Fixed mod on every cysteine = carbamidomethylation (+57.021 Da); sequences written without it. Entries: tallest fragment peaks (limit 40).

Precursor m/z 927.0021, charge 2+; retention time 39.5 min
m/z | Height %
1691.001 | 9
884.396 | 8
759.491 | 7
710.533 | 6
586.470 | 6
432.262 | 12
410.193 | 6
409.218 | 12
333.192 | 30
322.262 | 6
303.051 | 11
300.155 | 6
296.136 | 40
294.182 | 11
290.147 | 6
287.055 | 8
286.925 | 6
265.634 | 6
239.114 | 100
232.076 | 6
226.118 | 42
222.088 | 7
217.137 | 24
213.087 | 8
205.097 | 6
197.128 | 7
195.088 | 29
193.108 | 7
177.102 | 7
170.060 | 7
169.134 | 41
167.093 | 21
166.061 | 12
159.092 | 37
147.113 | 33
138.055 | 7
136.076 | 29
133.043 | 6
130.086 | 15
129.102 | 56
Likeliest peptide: THGICVSEPLTLIVWK
How sure: secure
Elemental formula: C85H137N21O23S; Mass error: -1.1 ppm; Intensity explained: 57%; Residues whose order the peaks leave open: T1-H2, C5-E8, P9-I13
Matched peaks:
- 147.113: y1
- 333.192: y2
- 432.262: y3
- 239.114: b2
- 296.136: b3
- 409.218: b4
- 884.396: b8
- 129.102: y1-H2O
- 130.086: y1-NH3
- 167.093: HG-CO internal
- 195.088: HG internal
- 133.043: immonium C(cam)
- 159.092: immonium W

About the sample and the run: Cleavage enzyme: trypsin. Measured on Q Exactive (HCD).